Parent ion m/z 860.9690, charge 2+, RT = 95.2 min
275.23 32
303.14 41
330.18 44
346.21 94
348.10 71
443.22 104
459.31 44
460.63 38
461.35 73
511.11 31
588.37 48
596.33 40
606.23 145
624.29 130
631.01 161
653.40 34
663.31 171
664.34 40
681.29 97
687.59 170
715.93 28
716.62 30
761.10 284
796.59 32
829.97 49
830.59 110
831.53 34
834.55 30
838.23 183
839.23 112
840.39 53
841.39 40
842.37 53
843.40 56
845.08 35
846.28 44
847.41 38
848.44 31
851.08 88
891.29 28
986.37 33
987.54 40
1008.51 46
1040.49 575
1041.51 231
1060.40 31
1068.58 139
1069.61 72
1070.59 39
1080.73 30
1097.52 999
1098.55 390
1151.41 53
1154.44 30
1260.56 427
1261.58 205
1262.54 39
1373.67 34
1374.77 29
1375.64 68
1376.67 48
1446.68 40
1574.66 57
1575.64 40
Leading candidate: SIFIYGPINQELAQK, confident, 99%
Formula: C80H125N19O23 | Theoretical neutral mass: 1719.9196 Da | Mass error: +2.3 ppm | Backbone bonds with an ion: 11 of 14 | Precursor neutral mass: 1719.923 Da | Order taken from the database: S1-I2, P7-I8, N9-Q10
Assignments: 275.23 -> y2, 330.18 -> b3-18, 346.21 -> y3, 348.10 -> b3, 443.22 -> b4-18, 459.31 -> y4, 461.35 -> b4, 588.37 -> y5, 596.33 -> a5, 606.23 -> b5-18, 624.29 -> b5, 631.01 -> y11^2+, 653.40 -> a6, 663.31 -> b6-18, 664.34 -> b6-18 isotope, 681.29 -> b6, 687.59 -> y12^2+, 761.10 -> y13^2+, 891.29 -> b8, 987.54 -> b9-18, 1040.49 -> y9, 1041.51 -> y9 isotope, 1097.52 -> y10, 1098.55 -> y10 isotope, 1260.56 -> y11, 1261.58 -> y11 isotope, 1262.54 -> b11, 1373.67 -> y12, 1374.77 -> y12 isotope, 1375.64 -> b12, 1376.67 -> b12 isotope, 1446.68 -> b13, 1574.66 -> b14, 1575.64 -> b14 isotope

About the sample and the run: The proteins were cleaved with trypsin. The instrument was LTQ Orbitrap, and the fragmentation method was CID. The fragment scans are low resolution (about ±0.5 m/z).